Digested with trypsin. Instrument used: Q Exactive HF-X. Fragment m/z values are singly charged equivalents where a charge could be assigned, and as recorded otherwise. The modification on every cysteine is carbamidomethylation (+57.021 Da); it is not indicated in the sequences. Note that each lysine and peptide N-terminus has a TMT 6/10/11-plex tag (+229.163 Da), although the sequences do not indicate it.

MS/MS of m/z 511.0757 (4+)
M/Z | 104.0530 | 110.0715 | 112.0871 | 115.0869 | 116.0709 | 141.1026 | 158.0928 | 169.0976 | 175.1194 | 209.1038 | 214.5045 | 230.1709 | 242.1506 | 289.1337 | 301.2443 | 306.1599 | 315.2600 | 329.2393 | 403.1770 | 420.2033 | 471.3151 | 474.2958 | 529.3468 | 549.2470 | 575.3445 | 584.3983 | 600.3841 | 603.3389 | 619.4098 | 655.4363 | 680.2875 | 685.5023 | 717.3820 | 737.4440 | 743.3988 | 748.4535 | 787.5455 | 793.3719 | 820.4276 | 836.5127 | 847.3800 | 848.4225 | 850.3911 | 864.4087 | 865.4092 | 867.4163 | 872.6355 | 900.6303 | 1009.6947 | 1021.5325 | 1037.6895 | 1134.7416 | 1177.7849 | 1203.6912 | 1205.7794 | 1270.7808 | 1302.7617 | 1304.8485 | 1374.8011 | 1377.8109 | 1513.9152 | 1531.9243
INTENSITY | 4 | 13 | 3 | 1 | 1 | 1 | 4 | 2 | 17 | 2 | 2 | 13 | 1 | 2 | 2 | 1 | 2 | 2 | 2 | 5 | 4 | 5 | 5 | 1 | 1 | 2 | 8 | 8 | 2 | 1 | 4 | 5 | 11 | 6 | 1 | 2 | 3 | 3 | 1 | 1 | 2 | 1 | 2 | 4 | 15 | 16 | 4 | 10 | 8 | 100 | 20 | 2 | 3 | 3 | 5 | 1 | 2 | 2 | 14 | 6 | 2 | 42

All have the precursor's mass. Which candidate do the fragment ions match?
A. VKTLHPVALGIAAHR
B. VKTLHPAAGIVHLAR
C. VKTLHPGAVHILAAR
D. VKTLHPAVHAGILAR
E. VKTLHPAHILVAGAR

Answer: D

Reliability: 0.99
Peak assignments:
- y1 +R, 175.12
- y5, 529.35
- y6 +A, 600.38
- y7 +H, 737.44
- y8 +V, 836.51
- b1 +V, 329.24
- b3 +KT, 787.55
- b4 +L, 900.63
- b5 +H, 1037.69
- b6 +P, 1134.74
- b7 +A, 1205.78
- b8 +V, 1304.85
- y1-NH3, 158.09
- a1, 301.24
- a4, 872.64
- a5, 1009.69
- a7, 1177.78
- int(AGI), 242.15
- immonium H, 110.07
- immonium R-NH3, 112.09
- intact tag, 230.17